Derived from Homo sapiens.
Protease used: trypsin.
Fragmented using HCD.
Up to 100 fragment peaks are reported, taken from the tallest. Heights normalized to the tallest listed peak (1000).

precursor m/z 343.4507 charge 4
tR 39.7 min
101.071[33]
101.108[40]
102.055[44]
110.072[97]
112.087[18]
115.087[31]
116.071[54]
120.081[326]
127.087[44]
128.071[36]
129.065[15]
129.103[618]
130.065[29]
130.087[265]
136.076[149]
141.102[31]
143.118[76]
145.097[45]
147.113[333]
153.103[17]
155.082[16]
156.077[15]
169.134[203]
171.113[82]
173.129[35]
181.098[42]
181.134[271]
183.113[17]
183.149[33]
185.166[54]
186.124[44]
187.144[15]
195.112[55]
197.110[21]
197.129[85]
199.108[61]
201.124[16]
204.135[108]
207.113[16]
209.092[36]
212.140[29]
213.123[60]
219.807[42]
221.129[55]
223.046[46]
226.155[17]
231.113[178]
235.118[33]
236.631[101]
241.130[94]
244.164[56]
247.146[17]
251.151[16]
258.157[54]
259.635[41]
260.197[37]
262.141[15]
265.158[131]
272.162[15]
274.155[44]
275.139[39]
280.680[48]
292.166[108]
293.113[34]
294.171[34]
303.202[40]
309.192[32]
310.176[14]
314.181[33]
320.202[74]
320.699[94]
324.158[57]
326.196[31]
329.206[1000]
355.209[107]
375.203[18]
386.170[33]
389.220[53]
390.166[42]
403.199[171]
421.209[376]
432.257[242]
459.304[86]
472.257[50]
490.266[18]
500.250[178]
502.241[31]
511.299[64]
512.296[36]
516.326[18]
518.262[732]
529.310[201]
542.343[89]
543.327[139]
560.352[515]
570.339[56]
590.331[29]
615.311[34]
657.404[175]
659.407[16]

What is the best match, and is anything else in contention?
KYEPPVPTRVGK
Confidence: 99%
Alternatives: nothing close

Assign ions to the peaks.
a1 at 101.108, imm. E at 102.055, imm. R-NH3 at 112.087, y1-H2O at 129.103, y1-NH3 at 130.087, imm. Y at 136.076, y1 at 147.113, int PV-CO at 169.134, int PT-CO at 171.113, int PT-H2O at 181.098, y2-H2O at 186.124, int PP at 195.112, int PV at 197.129, int PT at 199.108, y2 at 204.135, y6^3 at 219.807, int TR at 258.157, b4^2 at 259.635, b2-H2O at 274.155, b2-NH3 at 275.139, y5^2 at 280.680, b2 at 292.166, int YE at 293.113, y3 at 303.202, y6-H2O^2 at 320.202, int EPP at 324.158, y6^2 at 329.206, int PTR at 355.209, int YEP at 390.166, b3-H2O at 403.199, b3 at 421.209, y4 at 459.304, a4 at 490.266, b4-H2O at 500.250, int PTRVG at 511.299, b4 at 518.262, y5-H2O at 542.343, y5-NH3 at 543.327, y5 at 560.352, b5 at 615.311, y6 at 657.404

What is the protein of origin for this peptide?
26S proteasome regulatory subunit 4 (PSMC1, P62191), residues 24 to 35.